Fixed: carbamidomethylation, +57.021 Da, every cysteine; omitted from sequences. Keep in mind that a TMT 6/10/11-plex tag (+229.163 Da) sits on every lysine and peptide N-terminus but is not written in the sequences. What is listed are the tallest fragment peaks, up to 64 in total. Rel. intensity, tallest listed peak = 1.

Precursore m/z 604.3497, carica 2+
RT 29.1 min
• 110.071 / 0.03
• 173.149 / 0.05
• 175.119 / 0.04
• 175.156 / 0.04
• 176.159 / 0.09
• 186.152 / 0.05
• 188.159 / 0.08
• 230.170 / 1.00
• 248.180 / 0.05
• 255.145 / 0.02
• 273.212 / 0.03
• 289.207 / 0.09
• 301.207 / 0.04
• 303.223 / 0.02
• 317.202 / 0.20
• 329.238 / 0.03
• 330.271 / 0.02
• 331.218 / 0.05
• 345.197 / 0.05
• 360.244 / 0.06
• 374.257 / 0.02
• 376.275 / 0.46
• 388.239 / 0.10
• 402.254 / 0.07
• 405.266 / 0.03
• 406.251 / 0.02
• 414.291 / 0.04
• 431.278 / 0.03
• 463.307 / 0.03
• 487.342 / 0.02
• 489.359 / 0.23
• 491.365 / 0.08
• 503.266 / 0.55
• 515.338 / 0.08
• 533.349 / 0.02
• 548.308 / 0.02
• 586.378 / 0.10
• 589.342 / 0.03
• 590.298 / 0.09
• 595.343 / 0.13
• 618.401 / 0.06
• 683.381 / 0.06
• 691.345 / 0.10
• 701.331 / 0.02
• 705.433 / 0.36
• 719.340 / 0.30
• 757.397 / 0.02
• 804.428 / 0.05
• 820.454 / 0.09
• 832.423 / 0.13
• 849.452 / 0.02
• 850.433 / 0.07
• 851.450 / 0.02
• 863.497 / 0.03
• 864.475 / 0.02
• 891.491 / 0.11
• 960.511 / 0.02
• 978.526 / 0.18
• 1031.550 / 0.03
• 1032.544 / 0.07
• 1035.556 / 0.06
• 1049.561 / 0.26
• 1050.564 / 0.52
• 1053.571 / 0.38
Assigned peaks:
376.275 → y1
489.359 → y2
618.401 → y3
705.433 → y4
820.454 → y5
891.491 → y6
317.202 → b1
388.239 → b2
503.266 → b3
590.298 → b4
719.340 → b5
832.423 → b6
701.331 → b5-H2O
289.207 → a1
360.244 → a2
691.345 → a5
804.428 → a6
595.343 → precursor-H2O^2
230.170 → whole tag
Best hit: SADSELK
Certainty: 99%
Modified residues: only the fixed ones; Matched intensity: 58%; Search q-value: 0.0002; Measured neutral mass: 1206.685 Da

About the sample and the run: Species in the dataset: Homo sapiens and Mus musculus. Digestion of the proteins employed trypsin. Fragmentation was carried out by HCD.